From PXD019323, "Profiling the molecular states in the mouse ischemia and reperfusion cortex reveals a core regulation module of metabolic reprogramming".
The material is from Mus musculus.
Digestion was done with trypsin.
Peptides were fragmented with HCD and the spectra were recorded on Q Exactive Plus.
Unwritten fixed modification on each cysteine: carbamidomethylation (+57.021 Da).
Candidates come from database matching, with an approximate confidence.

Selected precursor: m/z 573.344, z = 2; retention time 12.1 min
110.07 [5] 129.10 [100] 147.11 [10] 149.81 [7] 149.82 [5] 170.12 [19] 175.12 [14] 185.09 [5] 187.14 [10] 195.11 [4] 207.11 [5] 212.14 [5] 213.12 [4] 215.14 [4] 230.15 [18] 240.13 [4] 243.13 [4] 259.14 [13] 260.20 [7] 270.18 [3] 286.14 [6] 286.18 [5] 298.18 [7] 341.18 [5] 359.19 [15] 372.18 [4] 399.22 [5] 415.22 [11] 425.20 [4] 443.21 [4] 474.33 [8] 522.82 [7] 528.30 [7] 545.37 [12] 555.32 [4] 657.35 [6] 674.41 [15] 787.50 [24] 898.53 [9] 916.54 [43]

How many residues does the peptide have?
A total of 9 residues.

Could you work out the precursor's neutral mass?
(m/z − 1.00728) × 2 = 1144.673 Da.

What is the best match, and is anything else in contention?
TKEIEAK[hydroxyisobutyryl]IK
Match confidence: probable, 90%
Close rivals: -

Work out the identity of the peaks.
129.10  y1-H2O
916.54  y7
787.50  y6
230.15  b2
674.41  y5
359.19  b3
545.37  y4
415.22  int(EAK[hydroxyisobutyryl])
147.11  y1
898.53  y7-H2O
474.33  y3
260.20  y2
522.82  y8 2+
528.30  int(IEAK[hydroxyisobutyryl])
212.14  b2-H2O
286.18  int(AK[hydroxyisobutyryl])
341.18  b3-H2O
213.12  b2-NH3
372.18  int(EIE)
243.13  int(EI)
443.21  int(EIEA)
215.14  int(EI-CO)